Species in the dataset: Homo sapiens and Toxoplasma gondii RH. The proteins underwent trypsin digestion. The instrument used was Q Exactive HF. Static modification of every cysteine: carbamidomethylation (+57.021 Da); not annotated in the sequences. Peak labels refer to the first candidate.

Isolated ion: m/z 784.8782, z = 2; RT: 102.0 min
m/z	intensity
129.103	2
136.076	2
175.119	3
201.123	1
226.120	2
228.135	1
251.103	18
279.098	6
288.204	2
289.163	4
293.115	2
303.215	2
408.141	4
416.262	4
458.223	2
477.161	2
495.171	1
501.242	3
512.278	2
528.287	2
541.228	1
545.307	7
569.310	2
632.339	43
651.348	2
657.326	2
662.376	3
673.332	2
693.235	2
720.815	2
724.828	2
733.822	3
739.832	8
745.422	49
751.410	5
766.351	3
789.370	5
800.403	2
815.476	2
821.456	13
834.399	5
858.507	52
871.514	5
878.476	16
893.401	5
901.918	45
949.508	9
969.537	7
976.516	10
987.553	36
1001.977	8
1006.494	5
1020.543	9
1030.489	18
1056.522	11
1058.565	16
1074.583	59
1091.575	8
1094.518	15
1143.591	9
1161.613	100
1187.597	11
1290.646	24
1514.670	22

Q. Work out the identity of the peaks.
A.
  136.076 immonium Y
  175.119 y1
  201.123 LS internal
  251.103 a2
  279.098 b2
  288.204 y2
  293.115 YE internal
  408.141 b3
  416.262 y3
  458.223 LSEQ internal
  477.161 b4-H2O
  495.171 b4
  545.307 y4
  632.339 y5
  693.235 b6-H2O
  745.422 y6
  858.507 y7
  969.537 y8-H2O
  987.553 y8
  1074.583 y9
  1161.613 y10
  1290.646 y11

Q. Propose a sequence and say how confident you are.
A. DYESSELLSEQLR
Reliability: 0.99
Alternative assignments: none

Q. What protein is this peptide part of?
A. Glucose-6-phosphate 1-dehydrogenase (BN1205_013670, A0A0F7USN9, Toxoplasma gondii), residues 211 to 223.

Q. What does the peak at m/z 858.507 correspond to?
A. What appears at m/z 858.507 is y7, namely the last 7 residues (LLSEQLR), charge 1+.

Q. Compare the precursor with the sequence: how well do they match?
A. The calculated m/z equals 784.8756; accordingly, the error equals +3.4 ppm.